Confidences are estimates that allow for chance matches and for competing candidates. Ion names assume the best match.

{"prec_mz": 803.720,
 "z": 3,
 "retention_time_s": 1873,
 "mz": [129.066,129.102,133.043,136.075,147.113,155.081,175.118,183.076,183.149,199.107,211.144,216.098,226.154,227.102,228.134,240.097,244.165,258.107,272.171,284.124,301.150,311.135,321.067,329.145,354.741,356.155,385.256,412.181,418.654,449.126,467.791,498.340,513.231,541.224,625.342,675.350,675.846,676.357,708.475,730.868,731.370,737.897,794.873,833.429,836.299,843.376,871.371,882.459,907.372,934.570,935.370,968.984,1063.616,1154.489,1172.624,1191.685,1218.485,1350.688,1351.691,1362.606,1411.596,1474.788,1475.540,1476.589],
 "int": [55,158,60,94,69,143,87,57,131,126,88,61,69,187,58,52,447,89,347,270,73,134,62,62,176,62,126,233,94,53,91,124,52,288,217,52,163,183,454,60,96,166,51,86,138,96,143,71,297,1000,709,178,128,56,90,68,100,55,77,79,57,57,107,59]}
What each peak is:
133.043  immonium C(cam)
155.081  b2-CH4SO
175.118  y1
183.149  int. PI-CO
199.107  int. EP-CO
211.144  int. PI
227.102  int. EP
240.097  int. EQ-H2O
258.107  int. EQ
272.171  y2
284.124  int. PGE
354.741  y6++
385.256  y3
412.181  int. PGEQ
418.654  b7++
467.791  y8++
498.340  y4
541.224  int. PGEQE
708.475  y6
737.897  y13++
836.299  b7
871.371  b8-CH4SO
907.372  a8
934.570  y8
935.370  b8
1063.616  y9
1154.489  b11-CH4SO
1218.485  b11
1411.596  b13-CH4SO
1474.788  y13
Sequence: M(ox)ADRGEC(cam)VPGEQEPEPILIPR (99%)
Matched intensity: 64%; From protein: Protein AMBP (AMBP, P02760); Residues the ladder does not order: M1-C7, P9-E11, P14-E15, P16-I17

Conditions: Origin (species): Homo sapiens. Precursors were fragmented using HCD.